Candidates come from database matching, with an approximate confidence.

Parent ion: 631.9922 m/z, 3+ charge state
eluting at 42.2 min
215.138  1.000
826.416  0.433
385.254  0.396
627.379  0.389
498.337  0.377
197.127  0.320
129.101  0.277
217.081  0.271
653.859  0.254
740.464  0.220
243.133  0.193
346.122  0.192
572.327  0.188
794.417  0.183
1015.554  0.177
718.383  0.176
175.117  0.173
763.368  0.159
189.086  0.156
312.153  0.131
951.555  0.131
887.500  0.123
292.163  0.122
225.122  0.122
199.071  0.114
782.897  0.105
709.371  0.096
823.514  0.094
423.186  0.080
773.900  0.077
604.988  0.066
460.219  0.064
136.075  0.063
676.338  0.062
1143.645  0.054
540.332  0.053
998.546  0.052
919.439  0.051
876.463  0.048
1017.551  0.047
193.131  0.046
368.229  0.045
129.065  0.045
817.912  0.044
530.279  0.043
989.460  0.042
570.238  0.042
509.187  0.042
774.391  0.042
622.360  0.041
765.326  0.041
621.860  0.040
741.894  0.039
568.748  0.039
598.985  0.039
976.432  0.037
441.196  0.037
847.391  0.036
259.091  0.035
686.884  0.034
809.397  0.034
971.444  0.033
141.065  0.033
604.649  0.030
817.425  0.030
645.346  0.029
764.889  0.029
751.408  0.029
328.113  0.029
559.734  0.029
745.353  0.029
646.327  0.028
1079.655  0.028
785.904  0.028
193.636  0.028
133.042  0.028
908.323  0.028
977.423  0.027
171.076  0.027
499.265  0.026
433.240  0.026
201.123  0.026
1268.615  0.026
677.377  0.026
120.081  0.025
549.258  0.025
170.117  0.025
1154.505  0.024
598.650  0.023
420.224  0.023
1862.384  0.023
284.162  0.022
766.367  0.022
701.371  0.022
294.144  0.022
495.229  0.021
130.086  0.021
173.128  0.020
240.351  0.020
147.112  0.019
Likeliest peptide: ELSEEYKQM(ox)LELPLR, probability 99%
Modified residues: oxidation on M9
Theoretical neutral mass: 1892.9554 Da
Precursor mass error: -0.3 ppm
From protein: Vitellogenin-2 (vit-2, P05690)
Position in protein: 98-112
Protein's organism: Caenorhabditis elegans
Precursor neutral mass: 1892.955 Da
Fragment assignments:
- imm. Y, 136.075
- internal LS-CO, 173.128
- y1, 175.117
- internal SE-CO, 189.086
- y3++, 193.131
- internal SE-H2O, 199.071
- internal LS, 201.123
- a2, 215.138
- internal SE, 217.081
- b2-H2O, 225.122
- b2, 243.133
- internal EE, 259.091
- internal YK, 292.163
- b3-H2O, 312.153
- internal SEE-H2O, 328.113
- internal SEE, 346.122
- y3-NH3, 368.229
- y3, 385.254
- internal YKQ, 420.224
- b4-H2O, 441.196
- b8-H2O++, 495.229
- y4, 498.337
- internal SEEY, 509.187
- y9-CH4SO++, 540.332
- b9-H2O++, 568.748
- b5-H2O, 570.238
- y9++, 572.327
- y10-CH4SO++, 621.860
- y10-CH4SO++ iso1, 622.360
- y5, 627.379
- y10-NH3++, 645.346
- y10++, 653.859
- y11-H2O++, 709.371
- y11++, 718.383
- y6, 740.464
- y12-H2O++, 773.900
- y12-NH3++, 774.391
- y12++, 782.897
- y13-CH4SO++, 794.417
- y13-NH3++, 817.912
- y13++, 826.416
- y7, 887.500
- y8-CH4SO, 951.555
- b8-H2O, 989.460
- y8, 1015.554
- y9-CH4SO, 1079.655
- y9, 1143.645
- b9, 1154.505

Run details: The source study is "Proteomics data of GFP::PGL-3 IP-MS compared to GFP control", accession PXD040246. The biological source of the sample is Caenorhabditis elegans. Sample conditions: material: embryos; treatment: heat stress (26 °C); extract: GFP-Trap immunoprecipitation. Protein digestion was performed with trypsin. Fragmentation by HCD; spectra measured on Orbitrap Exploris 480.